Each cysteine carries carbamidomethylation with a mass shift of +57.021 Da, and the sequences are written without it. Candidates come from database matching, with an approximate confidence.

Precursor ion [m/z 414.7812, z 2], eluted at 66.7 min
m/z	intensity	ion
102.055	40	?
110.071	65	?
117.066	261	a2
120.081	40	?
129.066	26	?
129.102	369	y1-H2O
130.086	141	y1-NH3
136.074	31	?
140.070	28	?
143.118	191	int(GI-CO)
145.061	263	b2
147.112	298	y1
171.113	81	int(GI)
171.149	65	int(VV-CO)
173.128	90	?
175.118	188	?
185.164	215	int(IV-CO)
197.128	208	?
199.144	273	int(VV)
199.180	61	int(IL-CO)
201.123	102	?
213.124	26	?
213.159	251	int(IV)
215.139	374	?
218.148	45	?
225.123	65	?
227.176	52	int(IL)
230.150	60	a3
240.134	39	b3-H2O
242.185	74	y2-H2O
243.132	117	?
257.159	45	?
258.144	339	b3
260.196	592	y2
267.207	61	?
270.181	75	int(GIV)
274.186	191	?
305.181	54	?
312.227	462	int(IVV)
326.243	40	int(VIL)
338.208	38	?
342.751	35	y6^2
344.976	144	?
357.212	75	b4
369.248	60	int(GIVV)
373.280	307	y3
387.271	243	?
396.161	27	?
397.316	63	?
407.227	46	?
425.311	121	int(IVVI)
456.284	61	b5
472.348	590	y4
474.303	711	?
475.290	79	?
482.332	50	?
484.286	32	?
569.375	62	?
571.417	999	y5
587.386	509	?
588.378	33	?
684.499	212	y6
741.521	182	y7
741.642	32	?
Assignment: SGIVVILK
Estimated confidence: 99%
Mods: none; Theoretical neutral mass: 827.5480 Da; Explained intensity: 64%; Backbone bonds with an ion: 7 of 7; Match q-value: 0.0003; Source protein: glucose-1-phosphate adenylyltransferase (AXG93_4080s1120, A0A176VWH1); Residues: 569-576; Species: Marchantia polymorpha; Observed mass: 827.548 Da; Order taken from the database: none

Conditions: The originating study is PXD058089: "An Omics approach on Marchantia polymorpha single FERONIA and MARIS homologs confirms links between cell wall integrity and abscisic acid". The sample is from Marchantia polymorpha. The sample: run type: fraction series; material: thallus with rhizoids; pooled conditions: Tak-1, Tak-2, Mpfer-1, Mpmri-1; extract: strong cation exchange fractionation; fraction: SCX fraction 8. Proteolysis was carried out with trypsin. Run on Q Exactive Plus, fragmented with HCD.